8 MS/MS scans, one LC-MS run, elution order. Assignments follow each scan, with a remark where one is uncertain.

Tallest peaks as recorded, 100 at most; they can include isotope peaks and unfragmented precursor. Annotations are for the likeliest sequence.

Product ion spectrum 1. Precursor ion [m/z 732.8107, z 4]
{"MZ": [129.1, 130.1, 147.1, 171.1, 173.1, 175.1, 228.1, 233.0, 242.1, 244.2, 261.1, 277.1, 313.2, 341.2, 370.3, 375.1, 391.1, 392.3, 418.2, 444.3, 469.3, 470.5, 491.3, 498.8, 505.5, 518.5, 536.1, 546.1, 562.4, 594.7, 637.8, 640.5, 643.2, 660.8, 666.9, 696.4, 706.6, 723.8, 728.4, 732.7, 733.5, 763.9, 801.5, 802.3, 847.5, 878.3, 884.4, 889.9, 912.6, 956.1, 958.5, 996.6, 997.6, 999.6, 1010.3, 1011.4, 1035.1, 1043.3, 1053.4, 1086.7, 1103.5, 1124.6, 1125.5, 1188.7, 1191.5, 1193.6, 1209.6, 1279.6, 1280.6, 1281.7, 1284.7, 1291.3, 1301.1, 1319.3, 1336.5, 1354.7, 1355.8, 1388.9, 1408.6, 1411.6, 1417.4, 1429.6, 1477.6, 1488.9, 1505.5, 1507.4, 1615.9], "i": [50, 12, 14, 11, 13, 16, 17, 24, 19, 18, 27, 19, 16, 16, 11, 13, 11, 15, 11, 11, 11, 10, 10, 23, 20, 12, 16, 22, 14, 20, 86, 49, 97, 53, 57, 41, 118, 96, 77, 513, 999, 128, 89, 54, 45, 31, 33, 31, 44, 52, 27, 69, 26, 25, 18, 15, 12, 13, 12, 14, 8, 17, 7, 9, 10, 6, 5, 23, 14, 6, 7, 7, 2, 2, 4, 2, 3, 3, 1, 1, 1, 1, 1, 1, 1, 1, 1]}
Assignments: none made
Best match: no reliable match

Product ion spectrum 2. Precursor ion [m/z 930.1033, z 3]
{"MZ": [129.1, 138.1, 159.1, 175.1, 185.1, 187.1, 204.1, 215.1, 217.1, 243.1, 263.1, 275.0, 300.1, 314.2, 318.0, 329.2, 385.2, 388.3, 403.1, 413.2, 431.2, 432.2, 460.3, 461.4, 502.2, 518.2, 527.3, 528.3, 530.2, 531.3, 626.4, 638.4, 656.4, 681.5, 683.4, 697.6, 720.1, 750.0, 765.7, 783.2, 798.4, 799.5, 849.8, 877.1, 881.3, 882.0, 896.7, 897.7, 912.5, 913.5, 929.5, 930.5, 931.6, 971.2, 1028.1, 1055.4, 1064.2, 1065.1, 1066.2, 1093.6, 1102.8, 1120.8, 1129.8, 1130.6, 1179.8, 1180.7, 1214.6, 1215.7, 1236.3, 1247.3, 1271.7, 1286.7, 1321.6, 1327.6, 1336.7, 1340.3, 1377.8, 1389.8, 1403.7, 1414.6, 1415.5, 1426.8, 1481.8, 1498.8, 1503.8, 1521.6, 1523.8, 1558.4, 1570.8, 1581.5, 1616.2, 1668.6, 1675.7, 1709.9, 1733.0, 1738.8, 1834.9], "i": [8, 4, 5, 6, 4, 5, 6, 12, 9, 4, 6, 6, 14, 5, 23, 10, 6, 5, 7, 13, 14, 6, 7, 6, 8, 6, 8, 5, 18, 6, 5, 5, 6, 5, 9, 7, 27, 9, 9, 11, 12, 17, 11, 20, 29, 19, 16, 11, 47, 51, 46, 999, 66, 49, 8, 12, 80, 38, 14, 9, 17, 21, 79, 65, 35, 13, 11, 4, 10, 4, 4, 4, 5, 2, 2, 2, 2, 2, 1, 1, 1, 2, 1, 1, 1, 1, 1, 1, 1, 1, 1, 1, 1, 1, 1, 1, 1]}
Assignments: none made
Best match: no peptide assigned

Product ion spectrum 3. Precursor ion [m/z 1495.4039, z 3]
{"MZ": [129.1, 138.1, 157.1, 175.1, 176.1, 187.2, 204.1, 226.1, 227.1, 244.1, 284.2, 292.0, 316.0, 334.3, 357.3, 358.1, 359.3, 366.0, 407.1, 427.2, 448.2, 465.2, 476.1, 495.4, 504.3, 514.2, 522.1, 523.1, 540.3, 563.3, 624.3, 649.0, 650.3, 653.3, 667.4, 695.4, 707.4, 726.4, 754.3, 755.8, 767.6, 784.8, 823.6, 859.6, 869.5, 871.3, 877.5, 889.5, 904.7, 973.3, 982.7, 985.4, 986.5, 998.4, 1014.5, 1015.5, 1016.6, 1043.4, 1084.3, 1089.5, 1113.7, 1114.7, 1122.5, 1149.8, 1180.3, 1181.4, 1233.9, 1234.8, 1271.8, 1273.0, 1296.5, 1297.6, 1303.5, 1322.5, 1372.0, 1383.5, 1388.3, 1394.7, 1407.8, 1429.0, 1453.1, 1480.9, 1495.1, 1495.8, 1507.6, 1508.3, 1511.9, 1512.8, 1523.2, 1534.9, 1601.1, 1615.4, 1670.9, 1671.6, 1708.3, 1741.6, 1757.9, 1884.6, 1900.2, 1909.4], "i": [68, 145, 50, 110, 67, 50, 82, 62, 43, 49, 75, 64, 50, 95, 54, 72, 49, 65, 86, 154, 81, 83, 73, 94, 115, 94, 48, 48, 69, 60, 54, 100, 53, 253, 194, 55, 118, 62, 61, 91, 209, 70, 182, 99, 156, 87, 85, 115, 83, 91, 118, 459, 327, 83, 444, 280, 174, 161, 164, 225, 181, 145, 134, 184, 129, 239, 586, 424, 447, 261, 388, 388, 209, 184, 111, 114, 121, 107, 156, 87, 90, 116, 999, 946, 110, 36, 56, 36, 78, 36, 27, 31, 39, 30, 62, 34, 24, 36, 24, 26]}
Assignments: none made
Best match: no confident match

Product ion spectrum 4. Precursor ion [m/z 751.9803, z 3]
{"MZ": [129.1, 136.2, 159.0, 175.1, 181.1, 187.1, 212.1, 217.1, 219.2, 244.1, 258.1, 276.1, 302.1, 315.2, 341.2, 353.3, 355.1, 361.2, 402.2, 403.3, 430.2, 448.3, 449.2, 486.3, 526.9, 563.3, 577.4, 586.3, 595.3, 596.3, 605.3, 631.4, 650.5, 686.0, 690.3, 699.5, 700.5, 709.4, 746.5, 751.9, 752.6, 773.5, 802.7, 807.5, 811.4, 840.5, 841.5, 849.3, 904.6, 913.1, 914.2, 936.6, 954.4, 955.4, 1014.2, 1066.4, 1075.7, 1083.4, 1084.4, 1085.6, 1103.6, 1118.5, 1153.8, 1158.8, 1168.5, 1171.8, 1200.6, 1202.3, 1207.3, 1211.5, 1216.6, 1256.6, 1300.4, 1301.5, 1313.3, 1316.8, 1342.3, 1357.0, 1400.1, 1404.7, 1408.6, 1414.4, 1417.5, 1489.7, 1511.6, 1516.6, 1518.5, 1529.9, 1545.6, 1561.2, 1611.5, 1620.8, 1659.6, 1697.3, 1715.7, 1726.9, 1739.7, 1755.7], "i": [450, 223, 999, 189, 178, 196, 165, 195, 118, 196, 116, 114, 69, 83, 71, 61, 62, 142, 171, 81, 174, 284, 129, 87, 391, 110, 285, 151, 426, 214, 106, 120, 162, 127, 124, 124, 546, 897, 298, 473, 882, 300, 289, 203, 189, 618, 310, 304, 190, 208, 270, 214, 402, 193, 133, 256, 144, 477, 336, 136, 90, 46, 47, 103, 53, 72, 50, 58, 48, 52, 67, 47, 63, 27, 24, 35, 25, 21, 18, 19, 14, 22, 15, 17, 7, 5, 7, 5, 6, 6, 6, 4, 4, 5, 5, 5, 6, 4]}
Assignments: none made
Best match: none found

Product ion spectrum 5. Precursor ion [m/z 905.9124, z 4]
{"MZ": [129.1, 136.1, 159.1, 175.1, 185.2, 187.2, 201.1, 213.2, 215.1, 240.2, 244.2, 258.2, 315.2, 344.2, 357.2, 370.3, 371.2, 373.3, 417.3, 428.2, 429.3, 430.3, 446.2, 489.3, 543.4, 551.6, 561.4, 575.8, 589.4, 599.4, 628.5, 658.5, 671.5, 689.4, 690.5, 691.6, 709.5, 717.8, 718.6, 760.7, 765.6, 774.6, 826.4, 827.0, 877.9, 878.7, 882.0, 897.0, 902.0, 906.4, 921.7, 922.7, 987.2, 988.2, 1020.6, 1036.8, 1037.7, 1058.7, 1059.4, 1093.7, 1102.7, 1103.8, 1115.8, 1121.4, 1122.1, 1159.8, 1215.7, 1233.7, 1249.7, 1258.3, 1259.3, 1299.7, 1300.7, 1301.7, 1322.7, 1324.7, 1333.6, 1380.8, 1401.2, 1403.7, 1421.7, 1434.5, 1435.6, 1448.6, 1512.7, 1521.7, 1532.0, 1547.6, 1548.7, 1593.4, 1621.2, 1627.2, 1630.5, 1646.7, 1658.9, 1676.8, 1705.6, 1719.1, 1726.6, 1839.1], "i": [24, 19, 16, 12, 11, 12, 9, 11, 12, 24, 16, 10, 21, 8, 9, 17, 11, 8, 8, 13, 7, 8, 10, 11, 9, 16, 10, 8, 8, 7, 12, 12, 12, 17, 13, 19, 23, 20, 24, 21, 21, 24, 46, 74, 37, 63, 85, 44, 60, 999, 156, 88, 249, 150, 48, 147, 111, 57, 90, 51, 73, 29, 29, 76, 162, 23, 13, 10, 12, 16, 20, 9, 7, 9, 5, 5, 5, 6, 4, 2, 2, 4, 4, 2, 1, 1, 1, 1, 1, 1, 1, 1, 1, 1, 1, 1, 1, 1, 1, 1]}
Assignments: none made
Best match: unidentified

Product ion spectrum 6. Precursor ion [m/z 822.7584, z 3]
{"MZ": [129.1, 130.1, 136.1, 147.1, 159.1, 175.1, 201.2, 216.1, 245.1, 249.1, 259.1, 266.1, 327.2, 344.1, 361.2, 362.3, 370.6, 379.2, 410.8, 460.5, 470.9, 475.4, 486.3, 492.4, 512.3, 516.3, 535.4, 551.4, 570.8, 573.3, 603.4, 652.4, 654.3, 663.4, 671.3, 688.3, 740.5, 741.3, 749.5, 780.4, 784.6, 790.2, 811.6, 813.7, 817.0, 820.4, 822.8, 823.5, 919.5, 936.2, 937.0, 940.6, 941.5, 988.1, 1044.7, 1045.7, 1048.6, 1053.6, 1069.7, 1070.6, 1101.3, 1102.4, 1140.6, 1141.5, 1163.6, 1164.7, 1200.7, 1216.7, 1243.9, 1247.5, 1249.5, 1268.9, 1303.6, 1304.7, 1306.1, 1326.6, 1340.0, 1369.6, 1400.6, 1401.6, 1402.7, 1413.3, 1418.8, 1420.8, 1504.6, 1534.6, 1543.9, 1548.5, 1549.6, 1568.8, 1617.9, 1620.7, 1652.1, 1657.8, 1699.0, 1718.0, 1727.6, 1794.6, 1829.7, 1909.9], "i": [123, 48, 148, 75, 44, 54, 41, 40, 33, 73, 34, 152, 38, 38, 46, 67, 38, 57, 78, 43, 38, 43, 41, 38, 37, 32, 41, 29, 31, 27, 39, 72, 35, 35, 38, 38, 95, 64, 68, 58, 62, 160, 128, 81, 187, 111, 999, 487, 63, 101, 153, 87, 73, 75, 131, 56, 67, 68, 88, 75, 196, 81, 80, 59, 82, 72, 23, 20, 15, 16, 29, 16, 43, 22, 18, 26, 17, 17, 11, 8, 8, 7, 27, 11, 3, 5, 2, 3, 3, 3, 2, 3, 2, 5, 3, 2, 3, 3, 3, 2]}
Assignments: none made
Best match: unassigned

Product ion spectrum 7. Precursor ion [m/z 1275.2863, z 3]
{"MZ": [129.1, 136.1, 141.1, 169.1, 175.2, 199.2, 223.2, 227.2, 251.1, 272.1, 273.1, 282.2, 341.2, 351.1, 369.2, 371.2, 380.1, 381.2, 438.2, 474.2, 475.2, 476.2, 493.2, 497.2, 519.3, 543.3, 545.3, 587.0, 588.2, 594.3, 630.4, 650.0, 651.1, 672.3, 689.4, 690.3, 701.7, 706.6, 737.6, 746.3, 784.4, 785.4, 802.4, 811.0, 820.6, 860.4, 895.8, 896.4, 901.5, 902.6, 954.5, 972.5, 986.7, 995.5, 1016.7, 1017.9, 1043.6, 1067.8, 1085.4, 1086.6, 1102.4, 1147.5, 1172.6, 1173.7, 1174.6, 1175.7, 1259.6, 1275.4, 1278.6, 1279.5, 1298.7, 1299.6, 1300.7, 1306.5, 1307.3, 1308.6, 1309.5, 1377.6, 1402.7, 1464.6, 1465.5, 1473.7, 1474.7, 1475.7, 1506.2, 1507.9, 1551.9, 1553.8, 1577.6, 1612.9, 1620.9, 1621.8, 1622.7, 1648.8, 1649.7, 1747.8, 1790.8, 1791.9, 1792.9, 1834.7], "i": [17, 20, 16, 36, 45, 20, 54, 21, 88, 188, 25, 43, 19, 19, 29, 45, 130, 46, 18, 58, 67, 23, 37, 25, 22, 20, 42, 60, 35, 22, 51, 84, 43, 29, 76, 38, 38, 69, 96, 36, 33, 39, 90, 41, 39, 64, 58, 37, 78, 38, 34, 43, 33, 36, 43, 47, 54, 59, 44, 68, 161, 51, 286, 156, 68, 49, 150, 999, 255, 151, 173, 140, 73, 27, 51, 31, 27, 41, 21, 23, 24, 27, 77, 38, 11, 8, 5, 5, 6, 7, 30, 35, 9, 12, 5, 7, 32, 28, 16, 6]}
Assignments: none made
Best match: unidentified

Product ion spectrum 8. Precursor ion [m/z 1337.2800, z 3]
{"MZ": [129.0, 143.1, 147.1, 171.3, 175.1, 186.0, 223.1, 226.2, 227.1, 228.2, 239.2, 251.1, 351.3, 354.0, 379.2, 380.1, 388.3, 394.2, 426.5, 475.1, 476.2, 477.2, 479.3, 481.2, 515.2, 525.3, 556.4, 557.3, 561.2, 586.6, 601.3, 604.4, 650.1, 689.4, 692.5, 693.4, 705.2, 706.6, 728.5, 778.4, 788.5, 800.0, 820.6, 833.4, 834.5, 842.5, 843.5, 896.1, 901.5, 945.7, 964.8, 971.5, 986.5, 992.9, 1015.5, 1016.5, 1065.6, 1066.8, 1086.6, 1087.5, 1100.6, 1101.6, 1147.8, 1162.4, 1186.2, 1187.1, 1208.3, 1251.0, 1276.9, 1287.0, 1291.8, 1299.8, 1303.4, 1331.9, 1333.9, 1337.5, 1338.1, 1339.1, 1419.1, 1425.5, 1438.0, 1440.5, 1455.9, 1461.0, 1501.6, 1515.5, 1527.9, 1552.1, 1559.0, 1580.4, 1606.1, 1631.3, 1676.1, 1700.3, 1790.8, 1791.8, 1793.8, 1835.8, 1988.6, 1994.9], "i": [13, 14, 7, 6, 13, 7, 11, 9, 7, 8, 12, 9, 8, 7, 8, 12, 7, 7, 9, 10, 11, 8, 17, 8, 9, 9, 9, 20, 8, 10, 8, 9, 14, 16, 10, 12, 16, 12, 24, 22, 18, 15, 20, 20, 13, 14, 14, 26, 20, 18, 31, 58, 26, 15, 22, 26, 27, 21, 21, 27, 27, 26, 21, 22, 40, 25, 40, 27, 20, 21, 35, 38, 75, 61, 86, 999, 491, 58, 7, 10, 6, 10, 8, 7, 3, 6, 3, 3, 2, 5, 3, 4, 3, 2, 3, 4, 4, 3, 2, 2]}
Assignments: none made
Best match: unassigned

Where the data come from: Organism(s): Mus musculus. The study examines the order of chromatin and transcription changes during X chromosome loss of activity, induced by doxycycline-driven Xist expression in female mouse embryonic stem cells. To find HDAC3 interaction partners, anti-FLAG immunoprecipitations from endogenously 3xFLAG-tagged HDAC3 cells were compared with untagged parental cells by label-free mass spectrometry, in five replicates each. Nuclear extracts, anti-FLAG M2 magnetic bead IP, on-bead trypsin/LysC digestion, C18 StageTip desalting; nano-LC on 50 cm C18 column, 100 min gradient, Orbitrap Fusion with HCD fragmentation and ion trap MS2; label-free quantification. Conditions of this sample: strain: TX1072 female embryonic stem cell line or derived clone; material: embryonic stem cell nuclear extract; extract: anti-FLAG immunoprecipitation, on-bead digest. The proteins underwent trypsin digestion. The measurements used Orbitrap Fusion as the mass spectrometer and HCD for fragmentation. Expect fragment mass errors of up to 0.5 m/z.